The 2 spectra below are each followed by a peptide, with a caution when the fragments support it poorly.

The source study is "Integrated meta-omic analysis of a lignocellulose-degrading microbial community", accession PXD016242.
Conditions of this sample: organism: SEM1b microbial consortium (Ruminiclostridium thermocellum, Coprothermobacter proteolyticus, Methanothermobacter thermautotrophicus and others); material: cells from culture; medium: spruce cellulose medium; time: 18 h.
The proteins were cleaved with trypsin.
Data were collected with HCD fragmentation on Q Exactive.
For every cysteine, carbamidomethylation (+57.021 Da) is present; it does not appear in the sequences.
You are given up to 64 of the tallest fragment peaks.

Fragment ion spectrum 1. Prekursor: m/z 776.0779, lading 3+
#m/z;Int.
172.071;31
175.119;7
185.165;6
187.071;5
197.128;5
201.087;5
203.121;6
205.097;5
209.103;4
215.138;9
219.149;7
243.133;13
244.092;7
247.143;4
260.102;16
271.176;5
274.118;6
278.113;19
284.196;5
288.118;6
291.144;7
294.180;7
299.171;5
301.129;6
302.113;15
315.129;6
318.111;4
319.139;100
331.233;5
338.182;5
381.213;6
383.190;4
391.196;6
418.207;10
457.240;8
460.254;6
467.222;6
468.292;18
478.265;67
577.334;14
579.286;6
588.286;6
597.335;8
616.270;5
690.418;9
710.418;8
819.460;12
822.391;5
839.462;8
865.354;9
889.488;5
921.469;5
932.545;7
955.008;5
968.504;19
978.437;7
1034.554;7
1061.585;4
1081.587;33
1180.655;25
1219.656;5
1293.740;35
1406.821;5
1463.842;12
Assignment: NGFVMGEGAGILVLEELEHALK
P(correct): 75%
Explained peaks:
319.14,b3
1293.74,y11
1081.59,y9
172.07,b2
1180.66,y10
968.50,y8
468.29,y4
302.11,b3-NH3
243.13,int LE
1463.84,y13
418.21,b4
215.14,int LE-CO
597.34,y5
839.46,y7
710.42,y6
291.14,a3
244.09,int GEG
219.15,int FV-CO
301.13,b3-H2O
315.13,int GEGA
889.49,y17++
955.01,y18++
299.17,y5++
205.10,int GF
331.23,y3
1406.82,y12
187.07,int GE
284.20,int GIL
209.10,int HA
318.11,int MGE
247.14,int FV

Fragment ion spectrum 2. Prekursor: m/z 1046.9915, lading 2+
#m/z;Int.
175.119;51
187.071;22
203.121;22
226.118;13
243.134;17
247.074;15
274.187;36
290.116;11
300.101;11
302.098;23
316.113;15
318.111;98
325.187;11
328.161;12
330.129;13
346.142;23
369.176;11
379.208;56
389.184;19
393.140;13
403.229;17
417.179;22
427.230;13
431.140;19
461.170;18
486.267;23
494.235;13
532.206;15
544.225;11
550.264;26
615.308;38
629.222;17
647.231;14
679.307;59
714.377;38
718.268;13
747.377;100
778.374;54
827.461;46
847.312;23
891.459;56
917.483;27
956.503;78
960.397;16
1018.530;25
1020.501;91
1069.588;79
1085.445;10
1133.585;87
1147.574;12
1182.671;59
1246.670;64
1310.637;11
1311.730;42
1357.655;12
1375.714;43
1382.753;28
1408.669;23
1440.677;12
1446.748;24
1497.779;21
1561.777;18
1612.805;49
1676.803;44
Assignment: ADMVDDAELIELVEM[+15.9949]EVR
P(correct): 75%
Explained peaks:
318.11,b3
1020.50,y8
1133.59,y9
1069.59,y9-CH4SO
956.50,y8-CH4SO
1246.67,y10
1182.67,y10-CH4SO
679.31,y5
891.46,y7
778.37,y6
175.12,y1
1612.81,y14-CH4SO
827.46,y7-CH4SO
1676.80,y14
1375.71,y11
615.31,y5-CH4SO
714.38,y6-CH4SO
274.19,y2
1382.75,y12-CH4SO
550.26,y4
1446.75,y12
486.27,y4-CH4SO
302.10,int DDA
346.14,int DMV
847.31,b8
417.18,b4
187.07,b2
1497.78,y13-CH4SO
389.18,a4
431.14,int DDAE
1561.78,y13
461.17,int DMVD
629.22,b6-H2O
243.13,int EL
403.23,y3
960.40,b9
247.07,int DM
316.11,int DAE
532.21,b5
647.23,b6
718.27,b7
330.13,int VDD
290.12,a3
300.10,b3-H2O